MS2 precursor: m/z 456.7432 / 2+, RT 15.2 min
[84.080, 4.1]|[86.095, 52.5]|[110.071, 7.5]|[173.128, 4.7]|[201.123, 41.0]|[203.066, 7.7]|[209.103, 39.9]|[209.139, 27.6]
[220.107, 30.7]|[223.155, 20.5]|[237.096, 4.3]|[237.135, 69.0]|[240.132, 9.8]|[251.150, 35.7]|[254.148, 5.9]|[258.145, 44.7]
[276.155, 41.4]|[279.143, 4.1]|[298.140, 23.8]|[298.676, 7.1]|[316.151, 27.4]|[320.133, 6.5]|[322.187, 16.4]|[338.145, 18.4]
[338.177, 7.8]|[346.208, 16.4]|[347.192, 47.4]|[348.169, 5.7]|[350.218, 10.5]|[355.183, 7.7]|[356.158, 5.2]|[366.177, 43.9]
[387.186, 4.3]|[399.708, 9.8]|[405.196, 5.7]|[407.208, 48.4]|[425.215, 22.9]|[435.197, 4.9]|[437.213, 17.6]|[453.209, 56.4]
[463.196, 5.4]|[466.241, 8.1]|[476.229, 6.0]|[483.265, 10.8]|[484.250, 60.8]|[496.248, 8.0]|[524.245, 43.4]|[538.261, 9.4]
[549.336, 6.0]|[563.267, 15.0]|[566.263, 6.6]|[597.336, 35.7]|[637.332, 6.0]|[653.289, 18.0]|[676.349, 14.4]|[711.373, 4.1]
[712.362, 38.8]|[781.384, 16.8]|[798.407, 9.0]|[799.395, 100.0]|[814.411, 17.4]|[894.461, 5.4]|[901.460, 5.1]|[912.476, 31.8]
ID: LSDLHAQ[Deamidated]K
Chance of being right: 85%
Competing matches: -
Modifications: deamidation on Q7
Chemical formula: C39H65N11O14
Intensity explained: 56%
Cleavages seen: 6 of 7
What each peak is: K-NH3 immonium at 84.08 | L/I immonium at 86.10 | H immonium at 110.07 | a2 at 173.13 | b2 at 201.12 | y2-H2O at 258.15 | y2 at 276.16 | b3-H2O at 298.14 | b3 at 316.15 | int. LHA at 322.19 | int. HAQ[Deamidated] at 338.15 | y3 at 347.19 | y6-NH3^2 at 348.17 | int. DLH at 366.18 | int. DLHA at 437.21 | int. SDLH at 453.21 | y4-H2O at 466.24 | y4 at 484.25 | y5 at 597.34 | b6 at 637.33 | y6 at 712.36 | y7-H2O at 781.38 | y7 at 799.40 | precursor at 912.48

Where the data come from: Sample details: extract: tryptic peptide digest. Peptides were produced with trypsin as the protease. Data acquired on timsTOF HT.